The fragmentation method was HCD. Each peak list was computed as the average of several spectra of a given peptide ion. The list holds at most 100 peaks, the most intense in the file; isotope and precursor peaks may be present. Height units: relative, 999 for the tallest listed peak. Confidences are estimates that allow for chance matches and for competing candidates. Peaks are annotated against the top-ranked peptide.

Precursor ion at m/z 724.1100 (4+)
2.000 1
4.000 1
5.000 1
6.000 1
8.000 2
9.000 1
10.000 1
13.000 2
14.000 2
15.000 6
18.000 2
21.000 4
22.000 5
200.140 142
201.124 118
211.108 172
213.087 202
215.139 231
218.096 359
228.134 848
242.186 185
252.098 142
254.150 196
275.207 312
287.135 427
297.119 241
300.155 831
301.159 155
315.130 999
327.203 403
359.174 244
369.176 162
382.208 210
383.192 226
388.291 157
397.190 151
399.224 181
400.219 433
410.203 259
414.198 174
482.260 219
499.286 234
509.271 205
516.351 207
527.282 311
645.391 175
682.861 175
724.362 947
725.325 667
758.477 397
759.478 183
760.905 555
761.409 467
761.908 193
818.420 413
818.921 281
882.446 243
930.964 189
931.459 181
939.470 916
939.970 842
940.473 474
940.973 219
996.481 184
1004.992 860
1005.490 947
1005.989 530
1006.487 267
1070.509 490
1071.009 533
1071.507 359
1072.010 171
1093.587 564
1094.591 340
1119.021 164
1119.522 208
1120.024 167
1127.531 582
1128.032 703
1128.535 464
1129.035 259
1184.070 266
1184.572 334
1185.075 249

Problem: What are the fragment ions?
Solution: [(200.140, "int LN-CO"), (228.134, "int LN"), (242.186, "int LK"), (275.207, "y2"), (287.135, "a4"), (297.119, "b4-H2O"), (300.155, "int GEI"), (301.159, "int GEI iso1"), (315.130, "b4"), (327.203, "int VLN"), (359.174, "int LNM"), (388.291, "y3"), (399.224, "int GEIV"), (410.203, "b5-H2O"), (499.286, "a6"), (509.271, "b6-H2O"), (516.351, "y4"), (527.282, "b6"), (645.391, "y5"), (682.861, "y11++"), (758.477, "y6"), (759.478, "y6 iso1"), (760.905, "y13++"), (761.409, "y13++ iso1"), (761.908, "y13++ iso2"), (818.420, "y14++"), (818.921, "y14++ iso1"), (882.446, "y15++"), (930.964, "y16-NH3++"), (931.459, "y16-NH3++ iso1"), (939.470, "y16++"), (939.970, "y16++ iso1"), (940.473, "y16++ iso2"), (940.973, "y16++ iso3"), (996.481, "y17-NH3++"), (1004.992, "y17++"), (1005.490, "y17++ iso1"), (1005.989, "y17++ iso2"), (1006.487, "y17++ iso3"), (1070.509, "y18++"), (1071.009, "y18++ iso1"), (1071.507, "y18++ iso2"), (1072.010, "y18++ iso3"), (1093.587, "y9"), (1094.591, "y9 iso1"), (1119.021, "y19-NH3++"), (1119.522, "y19-NH3++ iso1"), (1120.024, "y19-NH3++ iso2"), (1127.531, "y19++"), (1128.032, "y19++ iso1"), (1128.535, "y19++ iso2"), (1129.035, "y19++ iso3"), (1184.070, "y20++"), (1184.572, "y20++ iso1"), (1185.075, "y20++ iso2")]

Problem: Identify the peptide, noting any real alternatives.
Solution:
#1 GAGEIVLNMMNQDGVRN[+0.9840]GYDLEQLKK | 0.99

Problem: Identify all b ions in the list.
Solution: b4 and b6.

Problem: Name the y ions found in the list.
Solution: y2, y3, y4, y5, y6, y9, y11, y13, y14, y15, y16, y17, y18, y19 and y20.

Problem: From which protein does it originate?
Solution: Imidazole glycerol phosphate synthase subunit HisF (hisF, P60664), residues 170 to 195.